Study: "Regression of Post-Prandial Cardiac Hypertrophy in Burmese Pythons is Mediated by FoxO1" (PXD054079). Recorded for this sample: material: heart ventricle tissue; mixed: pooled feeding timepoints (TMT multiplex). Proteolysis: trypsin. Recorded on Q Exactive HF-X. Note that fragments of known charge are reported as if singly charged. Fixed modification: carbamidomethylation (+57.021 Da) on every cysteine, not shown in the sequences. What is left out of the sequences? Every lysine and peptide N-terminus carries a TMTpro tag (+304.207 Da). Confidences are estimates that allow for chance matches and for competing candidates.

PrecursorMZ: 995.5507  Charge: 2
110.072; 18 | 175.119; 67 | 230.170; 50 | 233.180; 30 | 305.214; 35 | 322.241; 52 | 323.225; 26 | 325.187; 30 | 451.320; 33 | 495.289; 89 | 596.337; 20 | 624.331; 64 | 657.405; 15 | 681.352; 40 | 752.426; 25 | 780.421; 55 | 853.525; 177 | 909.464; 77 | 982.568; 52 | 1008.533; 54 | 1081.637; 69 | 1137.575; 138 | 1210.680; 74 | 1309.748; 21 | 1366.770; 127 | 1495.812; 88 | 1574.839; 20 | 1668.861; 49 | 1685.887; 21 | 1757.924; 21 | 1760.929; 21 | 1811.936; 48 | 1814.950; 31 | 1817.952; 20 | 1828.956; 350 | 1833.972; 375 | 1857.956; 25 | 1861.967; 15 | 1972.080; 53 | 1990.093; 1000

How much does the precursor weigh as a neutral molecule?
Multiplying (m/z − 1.00728) by 2 gives a neutral mass of 1989.087 Da.

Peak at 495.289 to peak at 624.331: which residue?
Difference 129.042, in line with glutamate (E) (residue mass 129.043).

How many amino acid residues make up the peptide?
Residue count: 15.

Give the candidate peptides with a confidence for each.
W(+3.99)EGVEVEPVQLAVAR, 0.90

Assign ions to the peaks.
* 175.119 = y1
* 305.214 = intact tag
* 325.187 = PVQ internal
* 495.289 = b1
* 596.337 = a2
* 624.331 = b2
* 657.405 = y6
* 681.352 = b3
* 752.426 = a4
* 780.421 = b4
* 853.525 = y8
* 909.464 = b5
* 982.568 = y9
* 1008.533 = b6
* 1081.637 = y10
* 1137.575 = b7
* 1210.680 = y11
* 1309.748 = y12
* 1366.770 = y13
* 1495.812 = y14
* 1574.839 = b11
* 1990.093 = p

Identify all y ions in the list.
y1, y6, y8, y9, y10, y11, y12, y13 and y14.

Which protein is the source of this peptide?
Ovotransferrin-like isoform X1 (LOC103064616, A0A9F2WCU5), residues 162 to 176; the same sequence is also encoded elsewhere (other genes: 1).

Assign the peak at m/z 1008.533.
m/z 1008.533 is due to b6, that is, the first 6 residues (WEGVEV), charge 1+.

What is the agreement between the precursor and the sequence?
The mass error is +0.6 ppm, as the calculated m/z is 995.5501.